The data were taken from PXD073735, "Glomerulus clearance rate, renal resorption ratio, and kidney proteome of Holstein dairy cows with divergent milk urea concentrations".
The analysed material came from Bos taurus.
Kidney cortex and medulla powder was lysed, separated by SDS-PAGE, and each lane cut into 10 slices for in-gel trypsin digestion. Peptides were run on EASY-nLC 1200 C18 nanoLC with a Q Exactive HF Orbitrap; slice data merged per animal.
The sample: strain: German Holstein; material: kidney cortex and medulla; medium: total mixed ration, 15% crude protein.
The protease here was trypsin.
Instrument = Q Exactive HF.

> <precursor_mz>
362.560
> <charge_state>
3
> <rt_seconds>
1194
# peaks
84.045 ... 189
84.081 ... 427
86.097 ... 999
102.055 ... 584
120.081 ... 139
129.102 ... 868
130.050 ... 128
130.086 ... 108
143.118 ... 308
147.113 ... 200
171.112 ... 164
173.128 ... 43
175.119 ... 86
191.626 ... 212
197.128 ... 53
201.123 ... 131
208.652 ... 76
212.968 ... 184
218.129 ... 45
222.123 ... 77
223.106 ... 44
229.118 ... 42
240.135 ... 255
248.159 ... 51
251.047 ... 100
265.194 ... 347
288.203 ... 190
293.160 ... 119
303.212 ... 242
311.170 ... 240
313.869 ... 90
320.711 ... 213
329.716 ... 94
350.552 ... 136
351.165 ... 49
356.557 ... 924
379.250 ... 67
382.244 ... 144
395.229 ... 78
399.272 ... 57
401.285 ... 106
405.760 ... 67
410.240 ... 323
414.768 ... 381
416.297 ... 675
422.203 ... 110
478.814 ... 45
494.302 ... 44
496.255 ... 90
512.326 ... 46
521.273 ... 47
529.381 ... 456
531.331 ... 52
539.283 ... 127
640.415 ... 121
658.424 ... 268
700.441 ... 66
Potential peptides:
* EKAVELLRK: confident
Mods: none
Monoisotopic mass: 1084.6604 Da
Intensity explained: 78%
Bond coverage: 8 of 8
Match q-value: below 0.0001
From protein: Proteasome subunit beta type-2 (PSMB2, Q5E9K0)
Protein positions: 154-162
Protein's organism: Bos taurus
Measured neutral mass: 1084.658 Da
Residues whose order the peaks leave open: none
Fragment ions:
* 84.045 = E-18 immonium
* 84.081 = K-17 immonium
* 86.097 = L/I immonium
* 102.055 = a1
* 129.102 = y1-18
* 130.086 = y1-17
* 143.118 = int AV-28
* 147.113 = y1
* 171.112 = int AV
* 201.123 = int VE-28
* 208.652 = y3^2+
* 229.118 = int VE
* 240.135 = b2-18
* 265.194 = y4^2+
* 303.212 = y2
* 311.170 = b3-18
* 320.711 = y5-18^2+
* 329.716 = y5^2+
* 356.557 = prec-18^3+
* 379.250 = y6^2+
* 399.272 = y3-17
* 405.760 = y7-18^2+
* 410.240 = b4-18
* 414.768 = y7^2+
* 416.297 = y3
* 478.814 = y8^2+
* 529.381 = y4
* 539.283 = b5-18
* 640.415 = y5-18
* 658.424 = y5